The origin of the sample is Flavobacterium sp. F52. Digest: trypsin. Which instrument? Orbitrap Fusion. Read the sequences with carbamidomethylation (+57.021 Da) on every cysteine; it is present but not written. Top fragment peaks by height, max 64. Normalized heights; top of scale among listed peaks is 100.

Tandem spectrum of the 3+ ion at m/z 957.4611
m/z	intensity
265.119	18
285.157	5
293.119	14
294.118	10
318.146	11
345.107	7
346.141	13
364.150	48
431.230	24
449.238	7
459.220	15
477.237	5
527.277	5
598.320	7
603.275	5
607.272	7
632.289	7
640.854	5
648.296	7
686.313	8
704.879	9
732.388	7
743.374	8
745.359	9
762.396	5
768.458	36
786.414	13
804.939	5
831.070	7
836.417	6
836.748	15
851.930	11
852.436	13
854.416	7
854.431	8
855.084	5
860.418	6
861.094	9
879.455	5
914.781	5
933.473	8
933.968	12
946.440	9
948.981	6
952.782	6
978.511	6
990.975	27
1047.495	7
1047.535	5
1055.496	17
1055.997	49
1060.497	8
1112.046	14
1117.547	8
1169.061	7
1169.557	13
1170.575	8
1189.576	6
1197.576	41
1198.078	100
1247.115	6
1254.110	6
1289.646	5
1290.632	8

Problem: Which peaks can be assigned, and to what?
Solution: 768.458 = y7+ | 640.854 = y11++ | 704.879 = y13++ | 786.414 = y14++ | 851.930 = y15++ | 933.473 = y16++ | 990.975 = y17++ | 1055.496 = y18++ | 1112.046 = y19++ | 1169.061 = y20++ | 1197.576 = y21++ | 1254.110 = y22++ | 836.417 = y22+++ | 1289.646 = y23++ | 293.119 = b2+ | 364.150 = b3+ | 477.237 = b4+ | 648.296 = b6+ | 346.141 = b3-H2O+ | 459.220 = b4-H2O+ | 743.374 = b7-H2O+ | 265.119 = a2+ | 449.238 = a4+ | 285.157 = int. IGN | 836.748 = y22+++ isotope | 852.436 = y15++ isotope | 933.968 = y16++ isotope | 1169.557 = y20++ isotope | 1198.078 = y21++ isotope

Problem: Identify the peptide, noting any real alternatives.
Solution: EYAIGNLEDYMYGADFLHPNPSLLK
Confidence: 0.99